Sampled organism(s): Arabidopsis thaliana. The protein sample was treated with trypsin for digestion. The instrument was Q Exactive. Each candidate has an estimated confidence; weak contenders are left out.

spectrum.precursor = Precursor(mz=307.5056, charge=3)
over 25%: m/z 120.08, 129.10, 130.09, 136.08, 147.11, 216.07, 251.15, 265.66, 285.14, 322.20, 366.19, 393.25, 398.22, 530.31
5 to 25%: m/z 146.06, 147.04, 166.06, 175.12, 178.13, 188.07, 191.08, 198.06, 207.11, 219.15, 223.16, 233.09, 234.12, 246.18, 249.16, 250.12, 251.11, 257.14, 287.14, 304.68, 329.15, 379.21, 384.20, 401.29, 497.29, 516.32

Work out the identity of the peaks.
ion	m/z
y1	147.11
y2	246.18
y3	393.25
y4	530.31
y4^2	265.66
y5^2	322.20
y1-H2O	129.10
y1-NH3	130.09
a2	250.12
internal LH-CO	223.16
internal LH	251.15
internal HF-CO	257.14
internal HF	285.14
internal HFV	384.20
internal LHF	398.22
internal LHFV	497.29
F immonium	120.08
Y immonium	136.08

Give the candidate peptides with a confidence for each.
{"NYLHFVK": "high, 99%"}

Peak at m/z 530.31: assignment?
The peak at m/z 530.31 comes from y4, that is, the last 4 residues (HFVK), charge 1+.

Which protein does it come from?
Small ribosomal subunit protein uS17x (RPS11C, P42733), residues 90 to 96 (not unique: other genes encoding it, 3).

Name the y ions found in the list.
y1, y2, y3, y4 and y5.

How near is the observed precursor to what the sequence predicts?
We calculate m/z 307.5045, so the error is +3.7 ppm.